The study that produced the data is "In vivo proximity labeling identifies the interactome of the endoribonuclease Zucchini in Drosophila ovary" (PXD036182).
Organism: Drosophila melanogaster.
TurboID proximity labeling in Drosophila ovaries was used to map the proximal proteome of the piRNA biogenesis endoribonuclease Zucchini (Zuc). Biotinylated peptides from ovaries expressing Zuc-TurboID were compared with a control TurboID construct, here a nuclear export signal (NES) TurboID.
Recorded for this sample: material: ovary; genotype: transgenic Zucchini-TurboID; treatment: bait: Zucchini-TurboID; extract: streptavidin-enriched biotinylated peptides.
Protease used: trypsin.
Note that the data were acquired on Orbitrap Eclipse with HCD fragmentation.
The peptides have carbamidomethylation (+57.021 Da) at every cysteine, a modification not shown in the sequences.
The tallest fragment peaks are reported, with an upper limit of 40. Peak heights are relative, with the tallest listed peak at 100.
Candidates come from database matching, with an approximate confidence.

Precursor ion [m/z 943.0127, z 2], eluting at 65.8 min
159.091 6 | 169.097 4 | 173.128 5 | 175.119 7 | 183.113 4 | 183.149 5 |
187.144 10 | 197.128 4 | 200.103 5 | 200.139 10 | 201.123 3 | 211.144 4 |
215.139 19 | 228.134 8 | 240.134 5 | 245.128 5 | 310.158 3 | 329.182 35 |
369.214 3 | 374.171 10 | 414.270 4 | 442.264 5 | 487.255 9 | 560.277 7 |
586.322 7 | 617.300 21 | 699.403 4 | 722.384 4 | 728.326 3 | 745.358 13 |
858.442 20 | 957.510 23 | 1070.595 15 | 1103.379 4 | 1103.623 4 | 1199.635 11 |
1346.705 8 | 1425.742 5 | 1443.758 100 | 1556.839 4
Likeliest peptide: TLNLPFEIVIQGPSSNR, 99%
Molecular formula: C84H137N23O26
Precursor error: +0.2 ppm
Cleavages seen: 12 of 16
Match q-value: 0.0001
From protein: AT11423p (Dmel\CG14834, Q9VS52)
Protein positions: 104-120
Peak labels: y(1) at 175.119 | LP-28 internal at 183.149 | a(2) at 187.144 | b(2)-18 at 197.128 | LN-28 internal at 200.139 | LP internal at 211.144 | b(2) at 215.139 | LN internal at 228.134 | PF internal at 245.128 | b(3) at 329.182 | PFE internal at 374.171 | a(4) at 414.270 | b(4) at 442.264 | LPFE internal at 487.255 | y(5) at 560.277 | PFEIV internal at 586.322 | y(6) at 617.300 | PFEIVI internal at 699.403 | y(13)^2+ at 722.384 | y(7)-17 at 728.326 | y(7) at 745.358 | y(8) at 858.442 | y(9) at 957.510 | y(10) at 1070.595 | y(11) at 1199.635 | y(12) at 1346.705 | y(13)-18 at 1425.742 | y(13) at 1443.758 | y(14) at 1556.839